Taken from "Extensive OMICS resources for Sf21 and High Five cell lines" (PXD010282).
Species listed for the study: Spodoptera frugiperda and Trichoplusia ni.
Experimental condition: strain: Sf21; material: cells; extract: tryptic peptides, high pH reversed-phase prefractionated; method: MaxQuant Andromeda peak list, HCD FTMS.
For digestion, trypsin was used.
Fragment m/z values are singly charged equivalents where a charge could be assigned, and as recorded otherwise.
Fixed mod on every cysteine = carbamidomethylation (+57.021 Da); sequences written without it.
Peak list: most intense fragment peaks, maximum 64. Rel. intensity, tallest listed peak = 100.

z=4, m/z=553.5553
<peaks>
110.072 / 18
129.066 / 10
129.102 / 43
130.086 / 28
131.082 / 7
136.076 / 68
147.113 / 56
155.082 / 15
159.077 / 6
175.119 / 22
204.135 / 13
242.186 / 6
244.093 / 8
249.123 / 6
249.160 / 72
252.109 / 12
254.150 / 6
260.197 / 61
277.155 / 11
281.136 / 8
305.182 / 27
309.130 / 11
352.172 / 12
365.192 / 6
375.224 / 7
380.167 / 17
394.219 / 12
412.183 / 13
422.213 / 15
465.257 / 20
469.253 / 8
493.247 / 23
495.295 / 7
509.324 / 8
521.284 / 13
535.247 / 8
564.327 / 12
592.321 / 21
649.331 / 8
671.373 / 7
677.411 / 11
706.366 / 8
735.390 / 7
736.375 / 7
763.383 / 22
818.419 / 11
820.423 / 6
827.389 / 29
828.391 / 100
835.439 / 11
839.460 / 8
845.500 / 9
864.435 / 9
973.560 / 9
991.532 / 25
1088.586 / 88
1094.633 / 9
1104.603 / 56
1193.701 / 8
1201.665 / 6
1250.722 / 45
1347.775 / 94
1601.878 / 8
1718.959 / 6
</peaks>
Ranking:
1) AGGGHLVGGGTPGVVRPAPAQDIK, probability 0.99
Mods: none
Elemental formula: C96H159N31O29
Calculated monoisotopic mass: 2210.1920 Da
Mass error: +0.0 ppm
Matched intensity: 46%
Backbone bonds with an ion: 15 of 23
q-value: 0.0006
Precursor neutral mass: 2210.192 Da
Order not shown by the fragments: A1-G2, G3-H5, V15-R16, P17-A18, P19-Q21
Fragment assignments: 1347.775 y13 | 260.197 y2 | 147.113 y1 | 1250.722 y12 | 129.102 y1-H2O | 130.086 y1-NH3 | 493.247 b6 | 763.383 b10 | 592.321 b7 | 465.257 a6 | 110.072 imm. H | 380.167 b5 | 412.183 int. PAQD | 352.172 a5 | 564.327 a7 | 252.109 int. GGH | 309.130 int. GGGH | 129.066 b2 | 1094.633 y10 | 864.435 b11 | 1601.878 y17-H2O | 839.460 y8 | 706.366 b9 | 1193.701 y11 | 375.224 y3 | 671.373 y6 | 735.390 a10 | 254.150 int. PGV | 365.192 int. GGHL | 1718.959 y18 | 242.186 y2-H2O